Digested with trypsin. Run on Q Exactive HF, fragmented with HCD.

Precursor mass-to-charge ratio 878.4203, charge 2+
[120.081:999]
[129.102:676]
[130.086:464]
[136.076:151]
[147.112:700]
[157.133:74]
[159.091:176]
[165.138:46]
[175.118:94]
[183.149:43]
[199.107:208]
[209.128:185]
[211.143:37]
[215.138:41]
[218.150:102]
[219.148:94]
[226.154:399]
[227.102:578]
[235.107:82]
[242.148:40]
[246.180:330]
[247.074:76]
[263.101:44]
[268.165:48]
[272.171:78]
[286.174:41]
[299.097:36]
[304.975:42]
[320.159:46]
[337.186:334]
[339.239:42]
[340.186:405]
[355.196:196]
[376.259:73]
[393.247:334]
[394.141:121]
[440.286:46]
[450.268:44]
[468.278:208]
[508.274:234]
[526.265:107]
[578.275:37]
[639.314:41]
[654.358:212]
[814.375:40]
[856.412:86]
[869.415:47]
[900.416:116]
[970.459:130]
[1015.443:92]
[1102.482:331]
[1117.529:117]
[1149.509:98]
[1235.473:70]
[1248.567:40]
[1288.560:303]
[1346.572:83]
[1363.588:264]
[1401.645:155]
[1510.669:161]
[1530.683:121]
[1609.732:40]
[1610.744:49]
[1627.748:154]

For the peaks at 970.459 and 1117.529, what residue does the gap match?
The gap comes to 147.070. The residue that fits is phenylalanine (F), residue mass 147.068.

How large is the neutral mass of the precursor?
1754.826 Da. Working: subtract the proton mass 1.00728 from the m/z, then multiply by 2.

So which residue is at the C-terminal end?
Lysine (K).

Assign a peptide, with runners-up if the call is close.
KPELWSDNFMDFVK
Probability correct: 0.99
Alternatives: none close

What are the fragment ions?
imm. F at 120.081, y1-H2O at 129.102, y1-NH3 at 130.086, y1 at 147.112, imm. W at 159.091, int. PE-CO at 199.107, b2-NH3 at 209.128, b2 at 226.154, int. PE at 227.102, int. DF-CO at 235.107, y2 at 246.180, int. MD at 247.074, int. DF at 263.101, b3-H2O at 337.186, int. PEL at 340.186, b3 at 355.196, y3 at 393.247, int. FMD at 394.141, a4 at 440.286, b4-H2O at 450.268, b4 at 468.278, y4 at 508.274, int. PELW at 526.265, y5 at 639.314, b5 at 654.358, y13++ at 814.375, b7 at 856.412, p-H2O++ at 869.415, y7 at 900.416, b8 at 970.459, y8 at 1015.443, y9 at 1102.482, b9 at 1117.529, b10 at 1248.567, y10 at 1288.560, b11-NH3 at 1346.572, b11 at 1363.588, y11 at 1401.645, b12 at 1510.669, y12 at 1530.683, b13 at 1609.732, b13 isotope at 1610.744, y13 at 1627.748

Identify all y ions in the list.
y1, y2, y3, y4, y5, y7, y8, y9, y10, y11, y12 and y13.

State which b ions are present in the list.
b2, b3, b4, b5, b7, b8, b9, b10, b11, b12 and b13.

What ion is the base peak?
m/z 120.081 corresponds to imm. F, i.e. the immonium ion of phenylalanine.